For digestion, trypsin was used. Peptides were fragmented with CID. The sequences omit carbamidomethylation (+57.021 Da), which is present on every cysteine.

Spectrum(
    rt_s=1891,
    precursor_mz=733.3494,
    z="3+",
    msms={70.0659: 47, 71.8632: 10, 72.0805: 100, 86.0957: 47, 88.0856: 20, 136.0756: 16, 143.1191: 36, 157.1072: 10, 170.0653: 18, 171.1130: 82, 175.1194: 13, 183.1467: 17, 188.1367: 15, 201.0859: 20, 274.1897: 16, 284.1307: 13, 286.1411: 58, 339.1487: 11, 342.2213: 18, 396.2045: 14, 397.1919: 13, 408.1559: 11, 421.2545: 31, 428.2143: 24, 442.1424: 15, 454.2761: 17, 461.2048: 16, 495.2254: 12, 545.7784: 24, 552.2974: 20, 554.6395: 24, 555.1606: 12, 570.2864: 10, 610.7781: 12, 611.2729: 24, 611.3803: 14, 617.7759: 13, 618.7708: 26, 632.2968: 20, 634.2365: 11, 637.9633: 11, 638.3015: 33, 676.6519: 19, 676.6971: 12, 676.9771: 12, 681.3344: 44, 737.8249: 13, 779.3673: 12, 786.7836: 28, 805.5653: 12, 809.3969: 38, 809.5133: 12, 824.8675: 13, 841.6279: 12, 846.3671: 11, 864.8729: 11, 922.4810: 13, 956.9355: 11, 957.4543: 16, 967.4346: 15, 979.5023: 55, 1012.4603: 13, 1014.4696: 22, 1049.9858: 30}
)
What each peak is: no assignments
Plausible peptides: unidentified
Observed mass: 2197.026 Da